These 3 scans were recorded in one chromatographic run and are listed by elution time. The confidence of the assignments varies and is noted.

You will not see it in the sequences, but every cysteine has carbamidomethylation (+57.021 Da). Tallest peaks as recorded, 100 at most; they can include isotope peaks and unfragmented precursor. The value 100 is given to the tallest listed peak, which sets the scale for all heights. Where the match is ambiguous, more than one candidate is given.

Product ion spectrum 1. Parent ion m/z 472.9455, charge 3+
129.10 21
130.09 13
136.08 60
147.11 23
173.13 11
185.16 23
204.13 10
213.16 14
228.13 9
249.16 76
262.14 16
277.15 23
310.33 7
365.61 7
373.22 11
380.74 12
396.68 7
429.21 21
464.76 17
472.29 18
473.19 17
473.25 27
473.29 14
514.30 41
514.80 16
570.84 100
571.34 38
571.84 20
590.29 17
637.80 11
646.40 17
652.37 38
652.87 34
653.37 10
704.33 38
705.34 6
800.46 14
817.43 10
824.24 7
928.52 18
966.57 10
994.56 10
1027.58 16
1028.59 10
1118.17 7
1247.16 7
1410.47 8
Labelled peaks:
570.84 y10++
249.16 a2
136.08 immonium Y
514.30 y9++
652.37 y11++
571.34 y10++ isotope
652.87 y11++ isotope
277.15 b2
147.11 y1
185.16 int IV-CO
129.10 y1-H2O
571.84 y10++ 2nd isotope
928.52 y8
464.76 y8++
1027.58 y9
514.80 y9++ isotope
800.46 y7
213.16 int IV
130.09 y1-NH3
653.37 y11++ 2nd isotope
1028.59 y9 isotope
228.13 int VQ
Leading candidate: LYIVQARPETVK (0.99)
PTMs: none | Calculated monoisotopic mass: 1415.8136 Da | Order not fixed by the main ion series: A6-V11

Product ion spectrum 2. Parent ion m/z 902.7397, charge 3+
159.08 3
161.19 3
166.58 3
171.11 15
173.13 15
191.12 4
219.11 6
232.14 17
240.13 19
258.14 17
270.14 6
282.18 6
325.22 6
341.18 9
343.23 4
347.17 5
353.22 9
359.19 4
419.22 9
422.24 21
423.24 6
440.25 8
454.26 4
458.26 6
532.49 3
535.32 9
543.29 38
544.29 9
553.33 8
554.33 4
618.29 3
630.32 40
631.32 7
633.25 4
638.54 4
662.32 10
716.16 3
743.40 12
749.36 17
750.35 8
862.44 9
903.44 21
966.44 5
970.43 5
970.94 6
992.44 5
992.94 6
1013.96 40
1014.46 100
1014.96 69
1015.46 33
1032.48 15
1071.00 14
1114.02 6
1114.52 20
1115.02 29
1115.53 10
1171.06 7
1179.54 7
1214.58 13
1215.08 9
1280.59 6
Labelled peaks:
1014.46 y9-H2O
630.32 y6
543.29 y5
1015.46 y9-H2O isotope
232.14 y2
1032.48 y9
743.40 y7
544.29 y5 isotope
1179.54 y10
631.32 y6 isotope
219.11 b2
1280.59 y11
347.17 y3
191.12 a2
159.08 int AS
Leading candidate: AFINGEYTDAASGETFECLSPVDGR (0.90)
PTMs: only the fixed ones | Calculated monoisotopic mass: 2705.1915 Da | Order not fixed by the main ion series: A1-F2, I3-E14, E17-C18, P21-V22, G24-R25

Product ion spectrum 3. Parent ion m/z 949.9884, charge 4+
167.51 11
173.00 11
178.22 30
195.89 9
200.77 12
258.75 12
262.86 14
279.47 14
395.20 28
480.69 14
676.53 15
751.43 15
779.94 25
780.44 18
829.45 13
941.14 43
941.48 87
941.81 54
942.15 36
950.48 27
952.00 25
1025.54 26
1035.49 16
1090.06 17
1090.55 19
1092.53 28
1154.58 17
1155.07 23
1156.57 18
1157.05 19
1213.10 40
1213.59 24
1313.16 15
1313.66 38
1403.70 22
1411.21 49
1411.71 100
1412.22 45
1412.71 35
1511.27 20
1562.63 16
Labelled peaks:
1411.71 y24++ isotope
941.48 y24+++ isotope
941.81 y24+++ 2nd isotope
1411.21 y24++
1412.22 y24++ 2nd isotope
941.14 y24+++
1213.10 y20++
1313.66 y22++ isotope
942.15 y24+++ 3rd isotope
395.20 y3
1511.27 y26++
1156.57 y19++
1035.49 y17++
1313.16 y22++
Leading candidate: IFTEEGVSIPVTVIEIEPNRVTQFKTEETDGYR (0.60) or none of these (0.40)

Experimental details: The peptides come from proteins digested with trypsin. The mass spectrometer used was Orbitrap Fusion Lumos, with HCD as the fragmentation method.